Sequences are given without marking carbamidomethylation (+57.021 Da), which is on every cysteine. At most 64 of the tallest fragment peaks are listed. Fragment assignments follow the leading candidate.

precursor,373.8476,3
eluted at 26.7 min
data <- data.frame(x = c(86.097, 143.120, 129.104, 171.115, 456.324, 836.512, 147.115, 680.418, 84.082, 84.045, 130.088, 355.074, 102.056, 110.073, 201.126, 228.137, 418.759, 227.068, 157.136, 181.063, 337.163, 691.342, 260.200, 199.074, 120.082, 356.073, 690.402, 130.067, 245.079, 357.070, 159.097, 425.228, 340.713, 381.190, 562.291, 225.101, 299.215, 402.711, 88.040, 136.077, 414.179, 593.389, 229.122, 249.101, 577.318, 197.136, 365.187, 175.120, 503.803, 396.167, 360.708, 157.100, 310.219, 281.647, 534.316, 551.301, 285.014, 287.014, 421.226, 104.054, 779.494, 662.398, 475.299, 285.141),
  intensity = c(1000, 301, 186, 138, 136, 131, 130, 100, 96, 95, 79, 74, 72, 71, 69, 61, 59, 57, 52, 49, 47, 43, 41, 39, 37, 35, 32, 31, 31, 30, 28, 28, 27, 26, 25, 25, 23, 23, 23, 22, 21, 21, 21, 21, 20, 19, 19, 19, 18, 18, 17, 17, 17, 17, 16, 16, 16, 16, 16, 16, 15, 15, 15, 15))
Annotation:
84.045 → immonium E-H2O
84.082 → immonium K-NH3
86.097 → immonium L/I
88.040 → immonium D
102.056 → a1
104.054 → immonium M
110.073 → immonium H
120.082 → immonium F
129.104 → y1-H2O
130.088 → y1-NH3
147.115 → y1
227.068 → b2-H2O
245.079 → b2
281.647 → y4++
337.163 → y5-H2O++
402.711 → y6++
414.179 → int(EHF)
425.228 → y3
562.291 → y4
Peptide candidates:
* EDAIEHFMK	0.99
Chemical formula: C49H74N12O16S
Calculated mass: 1118.5066 Da
Mass error: +12.8 ppm
Explained intensity: 51%
Source protein: Poly [ADP-ribose] polymerase 1 (PARP1, P09874)
Taxon: Homo sapiens

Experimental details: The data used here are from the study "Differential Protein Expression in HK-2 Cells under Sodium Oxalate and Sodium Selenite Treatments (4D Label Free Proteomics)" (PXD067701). The biological material was derived from Homo sapiens. The digesting enzyme was trypsin. Instrument: Q Exactive, HCD.